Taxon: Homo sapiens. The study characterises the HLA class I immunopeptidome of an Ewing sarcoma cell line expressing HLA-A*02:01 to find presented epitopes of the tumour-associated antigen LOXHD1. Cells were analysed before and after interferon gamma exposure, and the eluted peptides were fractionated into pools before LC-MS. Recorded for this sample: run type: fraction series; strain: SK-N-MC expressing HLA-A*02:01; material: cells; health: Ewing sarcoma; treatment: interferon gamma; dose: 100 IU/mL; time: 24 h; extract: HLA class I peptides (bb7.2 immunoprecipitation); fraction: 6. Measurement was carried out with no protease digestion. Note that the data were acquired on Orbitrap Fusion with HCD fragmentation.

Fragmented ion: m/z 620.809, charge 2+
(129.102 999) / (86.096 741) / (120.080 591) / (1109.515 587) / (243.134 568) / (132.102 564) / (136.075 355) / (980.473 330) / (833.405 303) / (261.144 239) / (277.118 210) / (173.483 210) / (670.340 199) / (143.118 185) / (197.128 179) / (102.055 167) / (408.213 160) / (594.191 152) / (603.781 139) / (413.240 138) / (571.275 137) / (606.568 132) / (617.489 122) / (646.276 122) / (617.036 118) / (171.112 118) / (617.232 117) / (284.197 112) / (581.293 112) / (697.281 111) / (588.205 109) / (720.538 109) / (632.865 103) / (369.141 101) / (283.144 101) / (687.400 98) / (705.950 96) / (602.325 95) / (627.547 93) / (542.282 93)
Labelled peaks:
132.102 → y1
261.144 → y2
408.213 → y3
571.275 → y4
171.112 → b2
284.197 → b3
413.240 → b4
542.282 → b5
670.340 → b6
833.405 → b7
980.473 → b8
1109.515 → b9
243.134 → y2-H2O
143.118 → a2
277.118 → internal FE
86.096 → immonium L/I
102.055 → immonium E
120.080 → immonium F
136.075 → immonium Y
Best hit: GLLEEQYFEL [firm]
Formula: C58H85N11O19
Calculated monoisotopic mass: 1239.6023 Da
Bonds covered: 8 of 9
From protein: Rho-associated protein kinase 1 (ROCK1, Q13464)
Taxon: Homo sapiens